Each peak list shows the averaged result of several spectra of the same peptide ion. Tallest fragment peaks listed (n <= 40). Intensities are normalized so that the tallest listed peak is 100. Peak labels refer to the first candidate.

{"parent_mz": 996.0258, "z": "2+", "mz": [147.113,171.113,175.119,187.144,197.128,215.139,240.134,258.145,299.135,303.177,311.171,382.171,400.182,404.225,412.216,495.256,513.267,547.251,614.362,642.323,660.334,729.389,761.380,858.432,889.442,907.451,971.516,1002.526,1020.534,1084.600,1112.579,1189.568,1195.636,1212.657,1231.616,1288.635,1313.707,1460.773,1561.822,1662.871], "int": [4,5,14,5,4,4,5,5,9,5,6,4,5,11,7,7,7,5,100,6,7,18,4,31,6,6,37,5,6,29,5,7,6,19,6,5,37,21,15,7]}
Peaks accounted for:
m/z 175.119: y1+
m/z 303.177: y2+
m/z 404.225: y3+
m/z 614.362: y5+
m/z 729.389: y6+
m/z 858.432: y7+
m/z 971.516: y8+
m/z 1084.600: y9+
m/z 1212.657: y10+
m/z 1313.707: y11+
m/z 1460.773: y12+
m/z 1561.822: y13+
m/z 1662.871: y14+
m/z 171.113: b2+
m/z 258.145: b3+
m/z 907.451: b9+
m/z 1020.534: b10+
m/z 1195.636: y10-NH3+
m/z 240.134: b3-H2O+
m/z 311.171: b4-H2O+
m/z 412.216: b5-H2O+
m/z 513.267: b6-H2O+
m/z 660.334: b7-H2O+
m/z 761.380: b8-H2O+
m/z 889.442: b9-H2O+
m/z 1002.526: b10-H2O+
m/z 187.144: internal IT-CO
m/z 197.128: internal IT-H2O
m/z 215.139: internal IT
Proposed peptide: IGSATTFTQLIEDPITQR, near certain, 99%
Elemental formula: C87H143N23O30 | Theoretical neutral mass: 1990.0371 Da | Explained intensity: 87% | Bond coverage: 15 of 17 | Source protein: Putative xanthine dehydrogenase FAD-binding subunit XdhB (xdhB, Q46800) | Order not shown by the fragments: I1-G2, P14-I15

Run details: Species: Escherichia coli. Fragmentation mode: HCD.